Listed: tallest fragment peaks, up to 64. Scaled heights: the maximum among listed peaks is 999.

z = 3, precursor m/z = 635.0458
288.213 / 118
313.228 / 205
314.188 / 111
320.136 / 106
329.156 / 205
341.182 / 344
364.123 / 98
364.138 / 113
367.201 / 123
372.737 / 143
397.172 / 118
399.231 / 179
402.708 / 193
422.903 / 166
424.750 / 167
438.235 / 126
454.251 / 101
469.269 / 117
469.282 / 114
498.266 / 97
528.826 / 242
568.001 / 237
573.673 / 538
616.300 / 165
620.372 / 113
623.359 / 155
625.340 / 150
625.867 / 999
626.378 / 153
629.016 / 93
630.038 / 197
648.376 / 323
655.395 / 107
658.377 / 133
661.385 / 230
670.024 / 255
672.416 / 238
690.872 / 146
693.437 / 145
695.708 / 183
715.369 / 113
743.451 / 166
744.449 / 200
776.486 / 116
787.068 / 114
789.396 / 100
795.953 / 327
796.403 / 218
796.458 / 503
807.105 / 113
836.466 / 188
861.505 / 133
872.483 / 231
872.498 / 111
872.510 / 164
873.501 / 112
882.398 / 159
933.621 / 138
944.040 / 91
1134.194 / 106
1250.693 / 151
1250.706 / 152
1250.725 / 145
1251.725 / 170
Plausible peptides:
1) AIKPTAAPPLAEAGAAKGLR: 0.90
Theoretical neutral mass: 1902.1051 Da | Precursor mass error: +5.5 ppm | Explained intensity: 37% | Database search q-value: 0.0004 | Species: Mus musculus | Residues the ladder does not order: A1-I2, P4-A6, P8-A11, G14-R20
Peak assignments:
b3 313.228
PTAA internal 341.182
PTAAP internal 438.235
y18 3+ 573.673
y13 2+ 625.867
y7-NH3 655.395
y14 2+ 661.385
y7 672.416
y8 743.451
y17 2+ 795.953
y17 2+ iso1 796.458
y9 872.498
y9 iso1 873.501
y13 1250.725
y13 iso1 1251.725

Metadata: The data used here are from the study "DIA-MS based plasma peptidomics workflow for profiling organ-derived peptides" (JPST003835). Species sampled: Mus musculus. Sample details: material: liver; extract: endogenous peptide extract. No enzymatic digestion preceded the measurement of these peptides. Acquisition was done on timsTOF HT.